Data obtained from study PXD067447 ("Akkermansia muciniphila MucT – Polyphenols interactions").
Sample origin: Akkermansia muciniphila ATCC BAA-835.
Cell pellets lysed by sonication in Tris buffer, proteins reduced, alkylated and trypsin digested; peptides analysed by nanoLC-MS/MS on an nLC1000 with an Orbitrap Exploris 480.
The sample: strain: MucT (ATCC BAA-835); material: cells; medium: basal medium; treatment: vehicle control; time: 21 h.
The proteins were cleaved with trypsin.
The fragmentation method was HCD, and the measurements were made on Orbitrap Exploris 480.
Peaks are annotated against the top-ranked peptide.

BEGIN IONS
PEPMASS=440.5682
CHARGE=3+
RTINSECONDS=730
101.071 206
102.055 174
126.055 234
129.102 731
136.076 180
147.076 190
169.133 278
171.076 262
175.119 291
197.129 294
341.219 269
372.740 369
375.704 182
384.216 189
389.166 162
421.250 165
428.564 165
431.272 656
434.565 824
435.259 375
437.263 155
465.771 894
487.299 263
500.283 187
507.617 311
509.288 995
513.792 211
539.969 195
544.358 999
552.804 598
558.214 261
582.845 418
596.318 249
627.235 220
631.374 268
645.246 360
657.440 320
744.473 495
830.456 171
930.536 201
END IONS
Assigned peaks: 431.272 y3; 544.358 y4; 657.440 y5; 744.473 y6; 372.740 y6²⁺; 437.263 y7²⁺; 930.536 y8; 465.771 y8²⁺; 509.288 y9²⁺; 552.804 y10²⁺; 596.318 y11²⁺; 129.102 y1-H2O; 500.283 y9-H2O²⁺; 558.214 b6-H2O; 645.246 b7-H2O; 101.071 a1; 434.565 prec-H2O³⁺; 102.055 imm E
Proposed peptides:
1) QSSSGESLLQRK	99%
Modifications: none
Theoretical neutral mass: 1318.6841 Da
Bonds covered: 9 of 11
From protein: General substrate transporter (Amuc_0419, B2UNE5)
Residues: 268-279
Species: Akkermansia muciniphila
Precursor neutral mass: 1318.683 Da
Residues the ladder does not order: Q10-K12